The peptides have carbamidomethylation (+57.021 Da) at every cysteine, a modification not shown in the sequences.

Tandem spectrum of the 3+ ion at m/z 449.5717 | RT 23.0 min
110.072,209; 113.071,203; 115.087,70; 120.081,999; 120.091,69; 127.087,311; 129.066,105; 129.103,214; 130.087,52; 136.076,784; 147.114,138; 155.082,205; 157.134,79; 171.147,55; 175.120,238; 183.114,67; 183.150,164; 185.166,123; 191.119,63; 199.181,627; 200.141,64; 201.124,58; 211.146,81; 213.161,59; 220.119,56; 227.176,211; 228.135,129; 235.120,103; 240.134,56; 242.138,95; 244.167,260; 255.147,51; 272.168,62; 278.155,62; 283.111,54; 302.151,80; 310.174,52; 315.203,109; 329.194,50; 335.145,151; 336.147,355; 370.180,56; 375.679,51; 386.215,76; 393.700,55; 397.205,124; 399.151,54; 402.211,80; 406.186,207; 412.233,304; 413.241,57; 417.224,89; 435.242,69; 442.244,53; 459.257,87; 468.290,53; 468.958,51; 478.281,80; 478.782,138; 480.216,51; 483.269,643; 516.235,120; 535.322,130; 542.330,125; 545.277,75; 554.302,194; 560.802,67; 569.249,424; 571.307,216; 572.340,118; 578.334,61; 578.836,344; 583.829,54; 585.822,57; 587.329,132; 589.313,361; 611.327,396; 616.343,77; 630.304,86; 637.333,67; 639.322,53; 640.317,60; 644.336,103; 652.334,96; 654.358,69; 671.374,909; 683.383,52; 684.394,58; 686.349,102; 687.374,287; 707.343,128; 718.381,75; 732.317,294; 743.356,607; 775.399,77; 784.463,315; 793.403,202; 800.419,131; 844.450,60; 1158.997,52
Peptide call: HPLSPGFGAAGT[Dehydrated]PR (confidence 0.85); else anything else (confidence 0.15)
Mods: dehydration on T12
Intensity explained: 27%
Protein match: PML-RARA-regulated adapter molecule 1 (PRAM1, Q96QH2)
Residues: 404-417
Precursor neutral mass: 1345.693 Da
Peak annotations:
120.081  imm F
483.269  y5
611.327  y7
589.313  b6
412.233  y4
175.120  y1
571.307  b6-H2O
110.072  imm H
793.403  b8
554.302  y6
397.205  b8^2+
235.120  b2
242.138  y5^2+
417.224  b4-H2O
302.151  internal-PGF
775.399  b8-H2O
255.147  y2-NH3

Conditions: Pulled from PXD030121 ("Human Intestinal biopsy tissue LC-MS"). Species of origin: Homo sapiens. Cleaved with trypsin. Fragmentation by HCD; spectra measured on Orbitrap Exploris 480.